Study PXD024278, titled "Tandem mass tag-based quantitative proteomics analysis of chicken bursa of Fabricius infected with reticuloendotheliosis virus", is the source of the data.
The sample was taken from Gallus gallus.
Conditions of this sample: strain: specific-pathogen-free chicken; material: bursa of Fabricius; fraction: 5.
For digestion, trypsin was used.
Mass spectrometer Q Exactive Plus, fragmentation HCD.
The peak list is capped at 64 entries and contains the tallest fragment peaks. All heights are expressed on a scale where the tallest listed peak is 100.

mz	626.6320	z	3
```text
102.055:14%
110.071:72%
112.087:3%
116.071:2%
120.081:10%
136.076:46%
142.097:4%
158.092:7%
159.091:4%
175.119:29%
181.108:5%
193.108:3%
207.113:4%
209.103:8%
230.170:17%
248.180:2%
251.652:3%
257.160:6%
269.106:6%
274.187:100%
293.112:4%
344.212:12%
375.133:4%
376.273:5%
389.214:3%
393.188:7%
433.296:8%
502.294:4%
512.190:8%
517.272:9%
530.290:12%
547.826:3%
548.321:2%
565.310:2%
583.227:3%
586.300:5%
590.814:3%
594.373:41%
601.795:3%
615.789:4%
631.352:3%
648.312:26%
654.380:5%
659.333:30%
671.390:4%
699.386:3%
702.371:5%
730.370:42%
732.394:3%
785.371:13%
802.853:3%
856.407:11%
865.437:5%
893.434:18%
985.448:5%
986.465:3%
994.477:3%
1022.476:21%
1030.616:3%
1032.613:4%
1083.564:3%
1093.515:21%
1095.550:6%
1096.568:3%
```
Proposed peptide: (+229.16)-NWEAYEAHMQDVR (99%)
PTMs: a TMT 6/10/11-plex tag on the N-terminus
Calculated monoisotopic mass: 1876.8729 Da
Share of listed intensity explained: 80%
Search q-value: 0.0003
Taxon: Gallus gallus
Residues whose order the peaks leave open: none
Identified fragments:
175.119 y1
274.187 y2
389.214 y3
517.272 y4
648.312 y5
785.371 y6
393.188 y6^2
856.407 y7
985.448 y8
344.212 b1
530.290 b2
659.333 b3
730.370 b4
893.434 b5
1022.476 b6
1093.515 b7
615.789 b8^2
802.853 b11^2
158.092 y1-17
257.160 y2-17
502.294 a2
702.371 a4
865.437 a5
994.477 a6
181.108 AH-28 internal
209.103 AH internal
269.106 HM internal
293.112 YE internal
375.133 MQD internal
512.190 HMQD internal
102.055 imm E
110.071 imm H
112.087 imm R-17
136.076 imm Y
159.091 imm W
230.170 intact tag